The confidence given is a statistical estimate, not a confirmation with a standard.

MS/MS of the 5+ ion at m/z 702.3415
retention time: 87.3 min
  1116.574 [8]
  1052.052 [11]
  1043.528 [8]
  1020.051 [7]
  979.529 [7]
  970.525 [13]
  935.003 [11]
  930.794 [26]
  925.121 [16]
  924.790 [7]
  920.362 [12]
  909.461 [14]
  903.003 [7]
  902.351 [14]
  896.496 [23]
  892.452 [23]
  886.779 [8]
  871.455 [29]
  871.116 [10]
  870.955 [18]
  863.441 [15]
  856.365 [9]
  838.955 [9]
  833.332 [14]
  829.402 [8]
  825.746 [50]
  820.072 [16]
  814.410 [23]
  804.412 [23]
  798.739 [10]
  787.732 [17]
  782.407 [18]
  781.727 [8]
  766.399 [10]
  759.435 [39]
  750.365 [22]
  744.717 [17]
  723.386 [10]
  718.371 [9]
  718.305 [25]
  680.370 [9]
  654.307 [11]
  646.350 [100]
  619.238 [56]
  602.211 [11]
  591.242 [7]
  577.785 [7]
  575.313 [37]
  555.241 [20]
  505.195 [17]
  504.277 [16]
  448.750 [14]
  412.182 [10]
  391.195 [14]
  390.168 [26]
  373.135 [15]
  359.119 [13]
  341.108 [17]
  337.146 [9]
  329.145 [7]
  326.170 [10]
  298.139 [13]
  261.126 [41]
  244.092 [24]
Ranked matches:
  M[+15.9949]LEDNVDSLNEEYAKLKAQEQM[+15.9949]HLAALSER (confidence 99%)
Elemental formula: C147H239N41O54S2
Calculated mass: 3506.6657 Da
Precursor error: +1.5 ppm
Intensity explained: 83%
Cleavages seen: 23 of 29
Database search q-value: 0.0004
Fragment assignments: 646.35: y6 | 619.24: b5 | 825.75: y21+++ | 261.13: b2 | 759.44: y7 | 575.31: y5 | 871.46: y15++ iso1 | 930.79: y24+++ | 390.17: b3 | 718.31: b6 | 244.09: internal-NE | 892.45: y23+++ | 896.50: y8 | 814.41: y14++ | 750.37: y13++ | 555.24: b5-CH4SO | 870.96: y15++ | 787.73: y20+++ | 341.11: internal-EDN-H2O | 744.72: y19+++ | 505.20: b4 | 504.28: y4 | 863.44: y22+++ | 373.14: internal-NEE | 833.33: b7 | 391.20: y3 | 902.35: b8-H2O | 448.75: y8++ | 970.53: y17++ | 359.12: internal-EDN | 920.36: b8 | 1052.05: y18++ | 935.00: y16++ | 654.31: b6-CH4SO | 602.21: b5-NH3 | 326.17: b3-CH4SO | 718.37: y13-CH4SO++ | 838.96: y15-CH4SO++ | 856.37: b8-CH4SO | 1043.53: y9 | 1116.57: y19++ | 577.79: y10-NH3++ | 329.15: internal-DNV | 979.53: y9-CH4SO | 1020.05: y18-CH4SO++ | 903.00: y16-CH4SO++ | 591.24: a5

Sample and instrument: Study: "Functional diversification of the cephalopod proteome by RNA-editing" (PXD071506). Species listed for the study: Homo sapiens and Doryteuthis pealeii. Proteolysis: trypsin. Acquisition details: instrument Orbitrap Exploris 480, fragmentation HCD.